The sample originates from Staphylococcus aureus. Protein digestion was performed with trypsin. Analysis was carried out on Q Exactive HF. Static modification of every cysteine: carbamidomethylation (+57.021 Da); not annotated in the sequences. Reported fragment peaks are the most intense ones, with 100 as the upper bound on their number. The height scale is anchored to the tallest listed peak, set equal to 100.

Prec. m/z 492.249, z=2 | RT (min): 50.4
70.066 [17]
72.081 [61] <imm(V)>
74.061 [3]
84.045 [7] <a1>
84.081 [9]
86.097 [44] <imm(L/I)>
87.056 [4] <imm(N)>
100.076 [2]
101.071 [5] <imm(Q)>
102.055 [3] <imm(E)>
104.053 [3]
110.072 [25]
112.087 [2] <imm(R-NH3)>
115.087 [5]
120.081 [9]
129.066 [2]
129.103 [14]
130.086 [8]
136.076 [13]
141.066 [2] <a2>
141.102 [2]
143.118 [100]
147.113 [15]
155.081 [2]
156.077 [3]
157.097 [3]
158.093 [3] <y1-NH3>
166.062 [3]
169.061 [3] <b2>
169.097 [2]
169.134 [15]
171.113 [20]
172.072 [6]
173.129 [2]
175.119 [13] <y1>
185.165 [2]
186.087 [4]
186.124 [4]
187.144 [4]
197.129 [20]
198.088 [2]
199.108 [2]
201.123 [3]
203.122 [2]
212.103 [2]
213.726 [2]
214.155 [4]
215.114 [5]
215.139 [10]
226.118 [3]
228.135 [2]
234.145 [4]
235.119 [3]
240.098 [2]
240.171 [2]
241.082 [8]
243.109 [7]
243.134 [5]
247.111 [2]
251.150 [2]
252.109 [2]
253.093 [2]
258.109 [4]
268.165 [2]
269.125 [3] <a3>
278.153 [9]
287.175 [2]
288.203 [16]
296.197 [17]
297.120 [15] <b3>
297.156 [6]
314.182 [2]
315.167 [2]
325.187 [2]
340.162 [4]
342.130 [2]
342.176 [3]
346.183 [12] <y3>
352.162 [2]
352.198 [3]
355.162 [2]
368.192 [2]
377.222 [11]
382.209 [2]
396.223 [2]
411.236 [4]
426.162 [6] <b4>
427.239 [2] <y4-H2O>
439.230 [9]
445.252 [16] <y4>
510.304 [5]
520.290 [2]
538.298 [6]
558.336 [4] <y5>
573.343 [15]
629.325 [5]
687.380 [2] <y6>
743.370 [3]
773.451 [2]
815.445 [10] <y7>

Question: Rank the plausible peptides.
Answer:
1) [-17.0265]-QGQEIVGNR [very strong]

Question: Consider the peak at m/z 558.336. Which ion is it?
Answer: The peak at m/z 558.336 is the ion y5, which here means the last 5 residues (IVGNR), charge 1+.

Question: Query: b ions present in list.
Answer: b2, b3 and b4.

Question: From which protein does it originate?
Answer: Protein RecA (recA, P68845), residues 232 to 240; number of other genes with the same peptide: 2.